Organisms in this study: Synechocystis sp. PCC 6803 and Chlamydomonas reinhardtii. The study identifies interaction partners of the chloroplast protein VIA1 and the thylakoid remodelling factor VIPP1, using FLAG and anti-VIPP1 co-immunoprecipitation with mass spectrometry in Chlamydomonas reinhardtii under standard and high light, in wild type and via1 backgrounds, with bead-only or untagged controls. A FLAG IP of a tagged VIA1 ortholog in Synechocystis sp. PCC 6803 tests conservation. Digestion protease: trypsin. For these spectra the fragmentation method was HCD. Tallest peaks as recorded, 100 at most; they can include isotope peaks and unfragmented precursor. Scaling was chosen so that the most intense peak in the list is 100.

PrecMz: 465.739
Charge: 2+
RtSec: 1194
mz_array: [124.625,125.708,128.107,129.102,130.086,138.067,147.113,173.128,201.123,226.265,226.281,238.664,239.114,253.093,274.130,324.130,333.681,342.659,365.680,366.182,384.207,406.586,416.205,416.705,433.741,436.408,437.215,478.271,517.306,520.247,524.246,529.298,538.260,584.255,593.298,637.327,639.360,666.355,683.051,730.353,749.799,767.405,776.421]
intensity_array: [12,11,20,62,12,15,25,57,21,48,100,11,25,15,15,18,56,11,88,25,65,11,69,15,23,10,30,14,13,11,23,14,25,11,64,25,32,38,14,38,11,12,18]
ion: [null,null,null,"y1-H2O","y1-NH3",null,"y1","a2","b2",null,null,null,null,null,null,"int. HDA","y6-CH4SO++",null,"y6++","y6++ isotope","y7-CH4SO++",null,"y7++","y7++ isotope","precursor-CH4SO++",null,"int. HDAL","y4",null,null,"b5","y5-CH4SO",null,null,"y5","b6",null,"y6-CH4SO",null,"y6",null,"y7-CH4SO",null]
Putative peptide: VTHDALM[Oxidation]K
Conf.: 99%
Molecular formula: C39H67N11O13S
Theoretical neutral mass: 929.4641 Da
Matched intensity: 64%
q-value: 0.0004
Protein match: Methionine aminopeptidase (CHLRE_06g279750v5, A8J1Z0)
Protein positions: 246-253
Protein's organism: Chlamydomonas reinhardtii
Residues the ladder does not order: none